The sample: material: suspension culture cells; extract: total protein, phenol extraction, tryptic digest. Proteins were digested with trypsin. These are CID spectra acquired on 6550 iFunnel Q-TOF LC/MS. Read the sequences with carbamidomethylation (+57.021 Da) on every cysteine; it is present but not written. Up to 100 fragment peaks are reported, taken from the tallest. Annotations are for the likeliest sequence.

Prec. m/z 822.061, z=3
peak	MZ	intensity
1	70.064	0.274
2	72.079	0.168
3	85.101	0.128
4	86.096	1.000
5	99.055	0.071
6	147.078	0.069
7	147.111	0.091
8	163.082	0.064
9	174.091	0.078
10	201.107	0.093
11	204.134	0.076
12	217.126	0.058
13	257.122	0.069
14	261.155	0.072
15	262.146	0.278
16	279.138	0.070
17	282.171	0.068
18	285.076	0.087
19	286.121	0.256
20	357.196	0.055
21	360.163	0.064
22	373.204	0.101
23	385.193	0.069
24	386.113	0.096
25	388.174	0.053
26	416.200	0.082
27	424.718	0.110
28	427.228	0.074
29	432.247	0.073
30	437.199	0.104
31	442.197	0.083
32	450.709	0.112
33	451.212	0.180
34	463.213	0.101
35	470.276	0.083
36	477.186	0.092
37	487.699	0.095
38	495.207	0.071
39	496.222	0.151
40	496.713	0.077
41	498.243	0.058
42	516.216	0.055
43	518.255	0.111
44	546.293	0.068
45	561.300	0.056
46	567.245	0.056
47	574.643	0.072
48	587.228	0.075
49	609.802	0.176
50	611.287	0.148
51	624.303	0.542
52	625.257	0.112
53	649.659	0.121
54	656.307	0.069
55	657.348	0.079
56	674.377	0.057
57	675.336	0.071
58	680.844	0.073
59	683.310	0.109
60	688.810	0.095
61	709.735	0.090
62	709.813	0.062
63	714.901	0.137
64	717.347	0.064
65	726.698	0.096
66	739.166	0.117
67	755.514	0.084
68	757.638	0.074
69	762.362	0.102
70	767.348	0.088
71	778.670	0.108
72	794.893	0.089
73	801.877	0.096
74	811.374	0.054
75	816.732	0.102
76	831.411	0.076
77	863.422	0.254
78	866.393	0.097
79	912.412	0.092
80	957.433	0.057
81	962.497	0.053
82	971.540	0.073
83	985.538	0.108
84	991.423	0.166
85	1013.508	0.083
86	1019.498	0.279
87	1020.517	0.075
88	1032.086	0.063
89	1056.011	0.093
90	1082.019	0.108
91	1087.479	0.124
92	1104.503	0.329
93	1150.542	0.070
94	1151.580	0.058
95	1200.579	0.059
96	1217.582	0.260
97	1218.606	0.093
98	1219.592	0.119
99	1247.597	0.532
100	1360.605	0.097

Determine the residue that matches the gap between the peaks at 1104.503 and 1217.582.
That is a gap of 113.079, so it matches leucine or isoleucine (L/I) (residue mass 113.084).

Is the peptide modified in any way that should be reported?
Nope.

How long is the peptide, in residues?
22 residues.

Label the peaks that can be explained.
ion	m/z
y2	262.15
y4	432.25
y5	546.29
y6	675.34
y7	762.36
y8	863.42
y9	962.50
y10	1019.50
y11	1150.54
y12	1247.60
y12^2	624.30
y13^2	680.84
b2	261.16
b4	518.26
b6	717.35
b8	991.42
b9	1104.50
b10	1217.58
b9-NH3	1087.48
b10-NH3	1200.58
int PMG	286.12
int QAQN	442.20
int QNCL	516.22
Imm-P	70.06
Imm-V	72.08
Imm-L/I	86.10

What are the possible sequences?
1) IFEQAQNCLLPMGVTSENVASR | 90%

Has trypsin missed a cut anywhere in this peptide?
It has none.